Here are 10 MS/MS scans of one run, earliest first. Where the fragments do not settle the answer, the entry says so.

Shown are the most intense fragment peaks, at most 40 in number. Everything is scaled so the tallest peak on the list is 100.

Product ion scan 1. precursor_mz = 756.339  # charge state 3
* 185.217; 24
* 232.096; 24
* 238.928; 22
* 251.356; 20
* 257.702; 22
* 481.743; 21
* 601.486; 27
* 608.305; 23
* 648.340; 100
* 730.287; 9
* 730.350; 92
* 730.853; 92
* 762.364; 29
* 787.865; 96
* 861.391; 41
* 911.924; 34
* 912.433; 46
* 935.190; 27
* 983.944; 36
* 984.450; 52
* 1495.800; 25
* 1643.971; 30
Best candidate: GDQGSTFN[+0.9840]GNRNQQGPSSSTAR (75%) or GDQGSTFNGNRN[+0.9840]QQGPSSSTAR (5%)
Precursor neutral mass: 2265.995 Da
Assigned peaks under the best match:
* 185.217; 24 n/a
* 232.096; 24 n/a
* 238.928; 22 n/a
* 251.356; 20 n/a
* 257.702; 22 n/a
* 481.743; 21 n/a
* 601.486; 27 n/a
* 608.305; 23 y6
* 648.340; 100 n/a
* 730.287; 9 n/a
* 730.350; 92 y14 2+
* 730.853; 92 y14 2+ isotope
* 762.364; 29 y8
* 787.865; 96 y15 2+
* 861.391; 41 y16 2+
* 911.924; 34 y17 2+
* 912.433; 46 y17 2+ isotope
* 935.190; 27 n/a
* 983.944; 36 y19 2+
* 984.450; 52 y19 2+ isotope
* 1495.800; 25 n/a
* 1643.971; 30 n/a

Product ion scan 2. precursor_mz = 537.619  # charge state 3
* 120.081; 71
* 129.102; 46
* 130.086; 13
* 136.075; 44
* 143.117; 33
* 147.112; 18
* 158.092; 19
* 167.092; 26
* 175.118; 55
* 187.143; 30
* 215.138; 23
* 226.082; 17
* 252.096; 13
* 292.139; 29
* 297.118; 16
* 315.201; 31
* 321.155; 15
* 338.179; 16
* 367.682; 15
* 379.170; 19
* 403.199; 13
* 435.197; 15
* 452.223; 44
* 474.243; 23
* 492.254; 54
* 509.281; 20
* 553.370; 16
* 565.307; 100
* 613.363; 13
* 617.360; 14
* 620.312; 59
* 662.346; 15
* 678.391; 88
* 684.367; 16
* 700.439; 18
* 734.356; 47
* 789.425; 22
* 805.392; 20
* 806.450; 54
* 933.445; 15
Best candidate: H[+57.0215]PSLQNAQIINYR (55%) or [+57.0215]-HPSLQNAQIINYR (15%)
Precursor neutral mass: 1609.835 Da
Assigned peaks under the best match:
* 120.081; 71 n/a
* 129.102; 46 n/a
* 130.086; 13 n/a
* 136.075; 44 immonium Y
* 143.117; 33 n/a
* 147.112; 18 n/a
* 158.092; 19 y1-NH3
* 167.092; 26 a1
* 175.118; 55 y1
* 187.143; 30 n/a
* 215.138; 23 n/a
* 226.082; 17 n/a
* 252.096; 13 n/a
* 292.139; 29 b2
* 297.118; 16 n/a
* 315.201; 31 n/a
* 321.155; 15 y2-NH3
* 338.179; 16 y2
* 367.682; 15 b6 2+
* 379.170; 19 b3
* 403.199; 13 b7 2+
* 435.197; 15 y3-NH3
* 452.223; 44 y3
* 474.243; 23 b4-H2O
* 492.254; 54 b4
* 509.281; 20 n/a
* 553.370; 16 n/a
* 565.307; 100 y4
* 613.363; 13 n/a
* 617.360; 14 n/a
* 620.312; 59 b5
* 662.346; 15 n/a
* 678.391; 88 y5
* 684.367; 16 n/a
* 700.439; 18 n/a
* 734.356; 47 b6
* 789.425; 22 y6-NH3
* 805.392; 20 b7
* 806.450; 54 y6
* 933.445; 15 b8

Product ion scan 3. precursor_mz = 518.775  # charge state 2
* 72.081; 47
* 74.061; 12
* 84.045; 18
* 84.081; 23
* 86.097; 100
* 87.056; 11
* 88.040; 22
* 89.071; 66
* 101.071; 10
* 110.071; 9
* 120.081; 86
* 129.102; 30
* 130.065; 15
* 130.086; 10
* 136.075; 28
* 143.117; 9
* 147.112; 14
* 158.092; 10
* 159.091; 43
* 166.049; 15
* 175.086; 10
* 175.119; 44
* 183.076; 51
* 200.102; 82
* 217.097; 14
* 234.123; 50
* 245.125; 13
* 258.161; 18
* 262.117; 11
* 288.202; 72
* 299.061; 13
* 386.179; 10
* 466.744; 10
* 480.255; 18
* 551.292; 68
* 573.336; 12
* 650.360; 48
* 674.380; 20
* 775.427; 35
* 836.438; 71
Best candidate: AQWVAFASR selected as M+1 (99%)
Mods: none | Monoisotopic mass: 1034.5298 Da | Explained intensity: 50% | Cleavages seen: 5 of 8 | Protein match: DUF5880 domain-containing protein (PTTT1_LOCUS2442, A0A8J9WYP3) | Precursor neutral mass: 1035.535 Da (M+1 peak)
Assigned peaks:
* 72.081; 47 immonium V
* 74.061; 12 n/a
* 84.045; 18 immonium Q-NH3
* 84.081; 23 n/a
* 86.097; 100 n/a
* 87.056; 11 n/a
* 88.040; 22 n/a
* 89.071; 66 n/a
* 101.071; 10 immonium Q
* 110.071; 9 n/a
* 120.081; 86 immonium F
* 129.102; 30 n/a
* 130.065; 15 n/a
* 130.086; 10 n/a
* 136.075; 28 n/a
* 143.117; 9 n/a
* 147.112; 14 n/a
* 158.092; 10 y1-NH3
* 159.091; 43 immonium W
* 166.049; 15 n/a
* 175.086; 10 n/a
* 175.119; 44 y1
* 183.076; 51 b2-NH3
* 200.102; 82 b2
* 217.097; 14 n/a
* 234.123; 50 n/a
* 245.125; 13 y2-NH3
* 258.161; 18 n/a
* 262.117; 11 n/a
* 288.202; 72 n/a
* 299.061; 13 n/a
* 386.179; 10 b3
* 466.744; 10 n/a
* 480.255; 18 y4
* 551.292; 68 y5
* 573.336; 12 n/a
* 650.360; 48 y6
* 674.380; 20 n/a
* 775.427; 35 n/a
* 836.438; 71 y7

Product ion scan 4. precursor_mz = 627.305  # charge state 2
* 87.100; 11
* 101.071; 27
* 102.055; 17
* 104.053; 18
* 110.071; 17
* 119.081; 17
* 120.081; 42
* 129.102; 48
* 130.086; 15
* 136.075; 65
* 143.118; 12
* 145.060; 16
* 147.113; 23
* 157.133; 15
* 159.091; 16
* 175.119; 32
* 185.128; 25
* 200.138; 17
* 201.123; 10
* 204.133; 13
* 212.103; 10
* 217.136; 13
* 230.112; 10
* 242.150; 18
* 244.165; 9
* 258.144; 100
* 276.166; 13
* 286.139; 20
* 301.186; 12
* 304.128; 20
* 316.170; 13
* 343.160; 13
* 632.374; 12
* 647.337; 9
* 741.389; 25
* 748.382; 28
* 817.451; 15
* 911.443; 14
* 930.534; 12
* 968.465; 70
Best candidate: D[+57.0215]LGYTLEETR (40%) or [+57.0215]-DLGYTLEETR (30%)
Precursor neutral mass: 1252.595 Da
Assigned peaks under the best match:
* 87.100; 11 n/a
* 101.071; 27 n/a
* 102.055; 17 immonium E
* 104.053; 18 n/a
* 110.071; 17 n/a
* 119.081; 17 n/a
* 120.081; 42 n/a
* 129.102; 48 n/a
* 130.086; 15 n/a
* 136.075; 65 immonium Y
* 143.118; 12 n/a
* 145.060; 16 a1
* 147.113; 23 n/a
* 157.133; 15 n/a
* 159.091; 16 n/a
* 175.119; 32 y1
* 185.128; 25 n/a
* 200.138; 17 n/a
* 201.123; 10 n/a
* 204.133; 13 n/a
* 212.103; 10 n/a
* 217.136; 13 n/a
* 230.112; 10 n/a
* 242.150; 18 n/a
* 244.165; 9 n/a
* 258.144; 100 a2
* 276.166; 13 y2
* 286.139; 20 b2
* 301.186; 12 n/a
* 304.128; 20 n/a
* 316.170; 13 n/a
* 343.160; 13 b3
* 632.374; 12 n/a
* 647.337; 9 y5
* 741.389; 25 n/a
* 748.382; 28 y6
* 817.451; 15 n/a
* 911.443; 14 y7
* 930.534; 12 n/a
* 968.465; 70 y8

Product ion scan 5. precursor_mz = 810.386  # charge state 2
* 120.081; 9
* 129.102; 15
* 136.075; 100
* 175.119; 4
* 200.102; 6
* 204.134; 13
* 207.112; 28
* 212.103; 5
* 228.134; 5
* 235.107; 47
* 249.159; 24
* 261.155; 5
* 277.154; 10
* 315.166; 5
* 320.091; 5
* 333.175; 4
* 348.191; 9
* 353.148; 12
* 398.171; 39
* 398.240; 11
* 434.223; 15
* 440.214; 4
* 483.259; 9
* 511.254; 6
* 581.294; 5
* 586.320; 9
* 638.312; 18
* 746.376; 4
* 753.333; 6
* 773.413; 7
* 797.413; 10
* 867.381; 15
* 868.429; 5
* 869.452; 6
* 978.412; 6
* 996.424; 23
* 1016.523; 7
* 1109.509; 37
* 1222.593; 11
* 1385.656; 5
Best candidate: YAYIIENDGFTE[+57.0215]K (65%) or YAYIIENDGFTEK[+57.0215] (5%)
Precursor neutral mass: 1618.757 Da
Assigned peaks under the best match:
* 120.081; 9 immonium F
* 129.102; 15 y1-H2O
* 136.075; 100 immonium Y
* 175.119; 4 n/a
* 200.102; 6 n/a
* 204.134; 13 n/a
* 207.112; 28 a2
* 212.103; 5 n/a
* 228.134; 5 n/a
* 235.107; 47 b2
* 249.159; 24 YI-CO internal
* 261.155; 5 n/a
* 277.154; 10 YI internal
* 315.166; 5 y2-H2O
* 320.091; 5 n/a
* 333.175; 4 y2
* 348.191; 9 AYI internal
* 353.148; 12 n/a
* 398.171; 39 b3
* 398.240; 11 n/a
* 434.223; 15 y3
* 440.214; 4 n/a
* 483.259; 9 a4
* 511.254; 6 b4
* 581.294; 5 y4
* 586.320; 9 n/a
* 638.312; 18 y5
* 746.376; 4 n/a
* 753.333; 6 y6
* 773.413; 7 n/a
* 797.413; 10 n/a
* 867.381; 15 y7
* 868.429; 5 n/a
* 869.452; 6 n/a
* 978.412; 6 y8-H2O
* 996.424; 23 y8
* 1016.523; 7 n/a
* 1109.509; 37 y9
* 1222.593; 11 y10
* 1385.656; 5 y11

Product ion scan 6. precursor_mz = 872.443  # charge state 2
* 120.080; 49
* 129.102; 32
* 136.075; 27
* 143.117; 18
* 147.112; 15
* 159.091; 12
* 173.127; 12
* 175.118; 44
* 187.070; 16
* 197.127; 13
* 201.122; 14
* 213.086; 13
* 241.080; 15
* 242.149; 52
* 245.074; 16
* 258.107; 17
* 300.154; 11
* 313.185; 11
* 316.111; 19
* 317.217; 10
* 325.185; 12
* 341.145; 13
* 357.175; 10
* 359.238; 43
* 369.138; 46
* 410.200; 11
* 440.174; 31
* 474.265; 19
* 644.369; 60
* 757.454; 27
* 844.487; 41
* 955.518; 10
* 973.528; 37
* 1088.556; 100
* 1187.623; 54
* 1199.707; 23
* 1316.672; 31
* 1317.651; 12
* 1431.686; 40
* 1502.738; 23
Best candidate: AGIADEVDESIGIDAIR (99%)
Mods: none | Monoisotopic mass: 1742.8687 Da | Explained intensity: 66% | Cleavages seen: 12 of 16 | Protein match: Uncharacterized protein (PTTT1_LOCUS18313, A0A8J9T419) | Precursor neutral mass: 1742.871 Da | Specificity: one end was not made by the enzyme
Assigned peaks:
* 120.080; 49 n/a
* 129.102; 32 n/a
* 136.075; 27 n/a
* 143.117; 18 n/a
* 147.112; 15 n/a
* 159.091; 12 n/a
* 173.127; 12 SI-CO internal
* 175.118; 44 y1
* 187.070; 16 AD internal
* 197.127; 13 n/a
* 201.122; 14 SI internal
* 213.086; 13 n/a
* 241.080; 15 n/a
* 242.149; 52 b3
* 245.074; 16 DE internal
* 258.107; 17 n/a
* 300.154; 11 IAD internal
* 313.185; 11 b4
* 316.111; 19 ADE internal
* 317.217; 10 n/a
* 325.185; 12 n/a
* 341.145; 13 n/a
* 357.175; 10 GIAD internal
* 359.238; 43 y3
* 369.138; 46 n/a
* 410.200; 11 b5-H2O
* 440.174; 31 n/a
* 474.265; 19 y4
* 644.369; 60 y6
* 757.454; 27 y7
* 844.487; 41 y8
* 955.518; 10 y9-H2O
* 973.528; 37 y9
* 1088.556; 100 y10
* 1187.623; 54 y11
* 1199.707; 23 n/a
* 1316.672; 31 y12
* 1317.651; 12 n/a
* 1431.686; 40 y13
* 1502.738; 23 y14

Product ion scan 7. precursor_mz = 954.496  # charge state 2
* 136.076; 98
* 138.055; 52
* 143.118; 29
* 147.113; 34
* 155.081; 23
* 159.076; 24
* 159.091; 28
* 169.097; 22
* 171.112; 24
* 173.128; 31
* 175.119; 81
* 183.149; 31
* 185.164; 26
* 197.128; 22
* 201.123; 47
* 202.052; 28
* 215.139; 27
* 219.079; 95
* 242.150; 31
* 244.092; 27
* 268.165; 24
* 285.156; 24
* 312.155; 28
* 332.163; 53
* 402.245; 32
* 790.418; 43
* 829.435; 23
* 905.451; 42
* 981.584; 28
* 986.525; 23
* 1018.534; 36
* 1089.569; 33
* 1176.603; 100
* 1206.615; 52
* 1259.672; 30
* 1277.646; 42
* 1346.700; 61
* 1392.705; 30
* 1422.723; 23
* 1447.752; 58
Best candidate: AM[+15.9949]IQTGISAIDVMNSIAR selected as M+1 (99%)
Mods: oxidation on M2 | Monoisotopic mass: 1905.9652 Da | Explained intensity: 41% | Cleavages seen: 10 of 17 | Protein match: Vacuolar proton pump subunit B (PHATRDRAFT_24978, B7FQQ8) | Precursor neutral mass: 1906.977 Da (M+1 peak)
Assigned peaks:
* 136.076; 98 n/a
* 138.055; 52 n/a
* 143.118; 29 n/a
* 147.113; 34 n/a
* 155.081; 23 b2-CH4SO
* 159.076; 24 n/a
* 159.091; 28 n/a
* 169.097; 22 n/a
* 171.112; 24 n/a
* 173.128; 31 n/a
* 175.119; 81 y1
* 183.149; 31 n/a
* 185.164; 26 n/a
* 197.128; 22 n/a
* 201.123; 47 n/a
* 202.052; 28 n/a
* 215.139; 27 n/a
* 219.079; 95 b2
* 242.150; 31 n/a
* 244.092; 27 n/a
* 268.165; 24 b3-CH4SO
* 285.156; 24 n/a
* 312.155; 28 n/a
* 332.163; 53 b3
* 402.245; 32 n/a
* 790.418; 43 y7
* 829.435; 23 n/a
* 905.451; 42 y8
* 981.584; 28 n/a
* 986.525; 23 n/a
* 1018.534; 36 y9
* 1089.569; 33 y10
* 1176.603; 100 y11
* 1206.615; 52 n/a
* 1259.672; 30 n/a
* 1277.646; 42 n/a
* 1346.700; 61 y13
* 1392.705; 30 n/a
* 1422.723; 23 n/a
* 1447.752; 58 y14

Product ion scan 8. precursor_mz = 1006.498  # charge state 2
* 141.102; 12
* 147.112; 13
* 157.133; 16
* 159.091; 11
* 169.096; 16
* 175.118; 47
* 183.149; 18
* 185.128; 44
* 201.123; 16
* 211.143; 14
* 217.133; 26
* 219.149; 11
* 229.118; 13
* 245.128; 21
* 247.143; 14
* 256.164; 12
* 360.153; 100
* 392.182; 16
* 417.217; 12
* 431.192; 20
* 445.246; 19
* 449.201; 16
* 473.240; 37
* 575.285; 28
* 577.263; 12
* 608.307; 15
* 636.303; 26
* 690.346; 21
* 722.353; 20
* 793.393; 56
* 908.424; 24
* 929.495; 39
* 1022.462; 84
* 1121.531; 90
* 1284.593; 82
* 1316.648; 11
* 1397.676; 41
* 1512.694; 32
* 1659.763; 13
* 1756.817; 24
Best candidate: VFSDVFNC[+57.0215]LPASALVDEK selected as M+1 (85%)
Mods: carbamidomethylation on C8 | Monoisotopic mass: 2009.9768 Da | Explained intensity: 11% | Cleavages seen: 5 of 17 | Protein match: Serine/threonine-protein phosphatase (PTTT1_LOCUS54805, A0A8J9SKH5) | Precursor neutral mass: 2010.981 Da (M+1 peak)
Assigned peaks:
* 141.102; 12 n/a
* 147.112; 13 y1
* 157.133; 16 n/a
* 159.091; 11 n/a
* 169.096; 16 n/a
* 175.118; 47 n/a
* 183.149; 18 n/a
* 185.128; 44 n/a
* 201.123; 16 n/a
* 211.143; 14 n/a
* 217.133; 26 n/a
* 219.149; 11 a2
* 229.118; 13 n/a
* 245.128; 21 n/a
* 247.143; 14 b2
* 256.164; 12 n/a
* 360.153; 100 n/a
* 392.182; 16 n/a
* 417.217; 12 n/a
* 431.192; 20 b4-H2O
* 445.246; 19 n/a
* 449.201; 16 b4
* 473.240; 37 n/a
* 575.285; 28 n/a
* 577.263; 12 n/a
* 608.307; 15 n/a
* 636.303; 26 n/a
* 690.346; 21 n/a
* 722.353; 20 n/a
* 793.393; 56 n/a
* 908.424; 24 n/a
* 929.495; 39 y9
* 1022.462; 84 n/a
* 1121.531; 90 n/a
* 1284.593; 82 n/a
* 1316.648; 11 y12
* 1397.676; 41 n/a
* 1512.694; 32 n/a
* 1659.763; 13 n/a
* 1756.817; 24 n/a

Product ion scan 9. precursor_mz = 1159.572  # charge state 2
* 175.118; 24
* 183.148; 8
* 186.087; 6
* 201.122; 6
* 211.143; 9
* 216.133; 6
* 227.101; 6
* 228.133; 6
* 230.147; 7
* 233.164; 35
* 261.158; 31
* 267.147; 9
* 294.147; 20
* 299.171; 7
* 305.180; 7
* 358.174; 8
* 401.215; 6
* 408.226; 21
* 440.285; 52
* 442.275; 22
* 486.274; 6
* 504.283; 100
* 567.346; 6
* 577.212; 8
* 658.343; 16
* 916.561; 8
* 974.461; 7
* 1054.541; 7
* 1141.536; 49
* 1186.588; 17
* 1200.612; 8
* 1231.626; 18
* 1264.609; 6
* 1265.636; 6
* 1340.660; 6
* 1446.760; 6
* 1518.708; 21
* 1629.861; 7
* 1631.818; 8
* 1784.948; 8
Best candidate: DKDVEVIYLTDSIDEYMLR selected as M+1 (55%) or FIFFSAQNVEQFENIPLM[+15.9949]K (15%)
Precursor neutral mass: 2317.129 Da (M+1 peak)
Assigned peaks under the best match:
* 175.118; 24 y1
* 183.148; 8 n/a
* 186.087; 6 n/a
* 201.122; 6 n/a
* 211.143; 9 n/a
* 216.133; 6 a2
* 227.101; 6 b2-NH3
* 228.133; 6 n/a
* 230.147; 7 n/a
* 233.164; 35 n/a
* 261.158; 31 n/a
* 267.147; 9 n/a
* 294.147; 20 n/a
* 299.171; 7 n/a
* 305.180; 7 n/a
* 358.174; 8 n/a
* 401.215; 6 n/a
* 408.226; 21 n/a
* 440.285; 52 n/a
* 442.275; 22 n/a
* 486.274; 6 n/a
* 504.283; 100 n/a
* 567.346; 6 n/a
* 577.212; 8 n/a
* 658.343; 16 n/a
* 916.561; 8 n/a
* 974.461; 7 n/a
* 1054.541; 7 n/a
* 1141.536; 49 y9
* 1186.588; 17 n/a
* 1200.612; 8 n/a
* 1231.626; 18 n/a
* 1264.609; 6 n/a
* 1265.636; 6 n/a
* 1340.660; 6 n/a
* 1446.760; 6 n/a
* 1518.708; 21 y12
* 1629.861; 7 n/a
* 1631.818; 8 y13
* 1784.948; 8 n/a

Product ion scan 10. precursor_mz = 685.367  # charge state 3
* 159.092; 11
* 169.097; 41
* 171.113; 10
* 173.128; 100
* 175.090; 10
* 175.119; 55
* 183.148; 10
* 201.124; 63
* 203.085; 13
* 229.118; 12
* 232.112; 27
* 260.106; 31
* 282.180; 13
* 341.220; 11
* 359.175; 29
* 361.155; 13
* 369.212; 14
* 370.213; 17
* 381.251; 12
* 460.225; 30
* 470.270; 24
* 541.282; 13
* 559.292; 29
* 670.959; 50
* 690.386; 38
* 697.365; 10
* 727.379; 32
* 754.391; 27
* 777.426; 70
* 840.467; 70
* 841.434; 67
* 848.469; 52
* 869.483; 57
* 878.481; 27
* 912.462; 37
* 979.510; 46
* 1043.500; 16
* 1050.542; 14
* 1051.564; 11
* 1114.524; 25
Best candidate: TVC[+57.0215]VVPAIVAMASGIM[+15.9949]VYR selected as M+1 (90%)
Mods: carbamidomethylation on C3 and oxidation on M16 | Monoisotopic mass: 2052.0570 Da | Explained intensity: 77% | Cleavages seen: 13 of 18 | Protein match: Nitrate/nitrite transporter (PTTT1_LOCUS48196, A0A8J9X9F9) | Precursor neutral mass: 2053.079 Da (M+1 peak)
Assigned peaks:
* 159.092; 11 n/a
* 169.097; 41 PA internal
* 171.113; 10 VA internal
* 173.128; 100 a2
* 175.090; 10 AM-CO internal
* 175.119; 55 y1
* 183.148; 10 n/a
* 201.124; 63 b2
* 203.085; 13 AM internal
* 229.118; 12 n/a
* 232.112; 27 VC[+57.0215]-CO internal
* 260.106; 31 VC[+57.0215] internal
* 282.180; 13 PAI internal
* 341.220; 11 n/a
* 359.175; 29 VC[+57.0215]V internal
* 361.155; 13 b3
* 369.212; 14 n/a
* 370.213; 17 n/a
* 381.251; 12 VPAI internal
* 460.225; 30 b4
* 470.270; 24 n/a
* 541.282; 13 b5-H2O
* 559.292; 29 b5
* 670.959; 50 n/a
* 690.386; 38 n/a
* 697.365; 10 y5
* 727.379; 32 b7
* 754.391; 27 y6
* 777.426; 70 y7-CH4SO
* 840.467; 70 b8
* 841.434; 67 y7
* 848.469; 52 y8-CH4SO
* 869.483; 57 n/a
* 878.481; 27 n/a
* 912.462; 37 y8
* 979.510; 46 y9-CH4SO
* 1043.500; 16 y9
* 1050.542; 14 y10-CH4SO
* 1051.564; 11 n/a
* 1114.524; 25 y10

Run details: The sample material stems from Phaeodactylum tricornutum. The proteins had been digested by trypsin. MS/MS acquired on Q Exactive Plus.